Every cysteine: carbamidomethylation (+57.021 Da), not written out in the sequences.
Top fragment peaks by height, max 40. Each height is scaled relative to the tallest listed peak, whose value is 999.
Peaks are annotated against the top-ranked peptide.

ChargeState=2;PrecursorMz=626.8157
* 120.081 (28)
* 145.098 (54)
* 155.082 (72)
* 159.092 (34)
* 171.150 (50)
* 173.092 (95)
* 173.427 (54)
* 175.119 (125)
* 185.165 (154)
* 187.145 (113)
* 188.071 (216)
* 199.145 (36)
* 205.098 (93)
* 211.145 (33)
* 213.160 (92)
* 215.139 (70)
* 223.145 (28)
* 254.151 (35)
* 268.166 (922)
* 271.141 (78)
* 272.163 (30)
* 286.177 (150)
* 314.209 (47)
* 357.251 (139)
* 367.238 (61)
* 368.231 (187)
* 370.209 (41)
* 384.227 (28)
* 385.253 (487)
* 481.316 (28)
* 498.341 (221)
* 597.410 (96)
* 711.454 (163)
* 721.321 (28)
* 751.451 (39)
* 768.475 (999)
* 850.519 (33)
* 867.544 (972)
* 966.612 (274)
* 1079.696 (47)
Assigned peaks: y1 at 205.098; b2 at 215.139; a2 at 187.145; imm. F at 120.081; imm. W at 159.092
Possible identities:
- TIKDEGFGSLW - very low, 35%
Precursor neutral mass: 1251.617 Da

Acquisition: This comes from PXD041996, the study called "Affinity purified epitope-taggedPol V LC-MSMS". Taxonomy: Arabidopsis thaliana. Experimental condition: strain: T87 cell line; material: cultured cells; genotype: stably expressing 3xFLAG-10xHis-NRPE1 and GFP; extract: anti-FLAG affinity purified Pol V complex; medium: JPL3 medium. Enzyme: trypsin. Instrument: Q Exactive (fragmentation by HCD).